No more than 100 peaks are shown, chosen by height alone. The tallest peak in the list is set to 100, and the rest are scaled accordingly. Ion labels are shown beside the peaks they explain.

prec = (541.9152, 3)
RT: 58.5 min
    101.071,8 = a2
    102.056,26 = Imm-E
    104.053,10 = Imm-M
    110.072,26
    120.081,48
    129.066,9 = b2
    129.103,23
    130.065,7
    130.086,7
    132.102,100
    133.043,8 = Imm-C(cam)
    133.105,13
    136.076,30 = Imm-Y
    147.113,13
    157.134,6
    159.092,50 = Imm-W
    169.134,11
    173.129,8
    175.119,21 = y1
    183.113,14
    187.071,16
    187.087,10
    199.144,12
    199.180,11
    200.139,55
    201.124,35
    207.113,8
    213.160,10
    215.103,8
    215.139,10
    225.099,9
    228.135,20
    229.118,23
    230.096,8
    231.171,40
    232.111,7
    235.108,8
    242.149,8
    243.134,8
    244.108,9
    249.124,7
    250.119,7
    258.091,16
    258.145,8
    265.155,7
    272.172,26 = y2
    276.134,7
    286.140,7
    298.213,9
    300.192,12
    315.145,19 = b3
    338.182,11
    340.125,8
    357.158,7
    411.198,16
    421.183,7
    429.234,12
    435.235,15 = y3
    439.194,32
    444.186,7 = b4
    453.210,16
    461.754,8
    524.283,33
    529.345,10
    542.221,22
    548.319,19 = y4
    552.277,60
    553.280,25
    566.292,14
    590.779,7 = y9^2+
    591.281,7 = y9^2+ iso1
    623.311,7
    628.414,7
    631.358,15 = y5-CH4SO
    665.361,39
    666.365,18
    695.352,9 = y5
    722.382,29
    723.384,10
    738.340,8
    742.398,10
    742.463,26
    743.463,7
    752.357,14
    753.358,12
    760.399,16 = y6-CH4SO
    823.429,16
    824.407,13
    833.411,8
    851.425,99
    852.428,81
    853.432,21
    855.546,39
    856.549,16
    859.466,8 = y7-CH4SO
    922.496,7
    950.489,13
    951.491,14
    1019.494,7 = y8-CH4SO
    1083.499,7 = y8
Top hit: AGWEPC(+57.02)VEM(+15.99)LYPR
Match confidence: 0.99
Mods: carbamidomethylation on C6 and oxidation on M9
Error: +1.0 ppm
Explained intensity: 18%
Backbone bonds with an ion: 9 of 12
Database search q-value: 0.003
Termini: one end was not made by the enzyme
Stretches of unproven order: A1-G2, C6-E8

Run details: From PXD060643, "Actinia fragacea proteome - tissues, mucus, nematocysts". Taxonomy: Actinia fragacea. Recorded for this sample: extract: SDT buffer protein extract, trypsin digest. Digestion of the proteins employed trypsin. Mass spectrometer: Q Exactive HF. Fragmentation method: HCD.